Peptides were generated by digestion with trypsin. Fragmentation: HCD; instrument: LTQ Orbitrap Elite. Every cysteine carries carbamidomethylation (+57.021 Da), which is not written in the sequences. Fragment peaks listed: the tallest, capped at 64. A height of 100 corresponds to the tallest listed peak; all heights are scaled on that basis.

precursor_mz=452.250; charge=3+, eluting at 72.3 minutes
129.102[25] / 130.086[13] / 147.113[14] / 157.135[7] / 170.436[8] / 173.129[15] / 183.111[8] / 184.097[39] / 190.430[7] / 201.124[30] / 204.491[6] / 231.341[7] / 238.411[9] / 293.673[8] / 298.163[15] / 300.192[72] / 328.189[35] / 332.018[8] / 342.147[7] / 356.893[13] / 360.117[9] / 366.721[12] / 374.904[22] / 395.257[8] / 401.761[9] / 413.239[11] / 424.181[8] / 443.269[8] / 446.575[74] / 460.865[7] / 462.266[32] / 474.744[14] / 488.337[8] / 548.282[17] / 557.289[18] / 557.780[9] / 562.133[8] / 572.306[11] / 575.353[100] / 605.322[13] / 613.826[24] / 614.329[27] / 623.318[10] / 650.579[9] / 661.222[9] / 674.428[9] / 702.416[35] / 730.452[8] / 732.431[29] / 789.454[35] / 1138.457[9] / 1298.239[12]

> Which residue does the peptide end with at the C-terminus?
Lysine (K).

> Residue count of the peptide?
Number of residues: 10.

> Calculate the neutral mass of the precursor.
1353.728 Da [(m/z − 1.00728) × 3].

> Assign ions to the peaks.
y1 (147.11); y5 (732.43); y5^2+ (366.72); y8^2+ (557.29); y9^2+ (613.83); b5 (623.32); b7^2+ (474.74); b8^2+ (548.28); y1-H2O (129.10); y1-NH3 (130.09); y9-NH3^2+ (605.32); precursor-NH3^3+ (446.58); y9^2+ isotope (614.33)

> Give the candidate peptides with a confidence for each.
#1 KLEDHPK[Succinyl]FLK, confident

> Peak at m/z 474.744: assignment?
The ion b7^2+ accounts for m/z 474.744: the first 7 residues (KLEDHPK), charge 2+.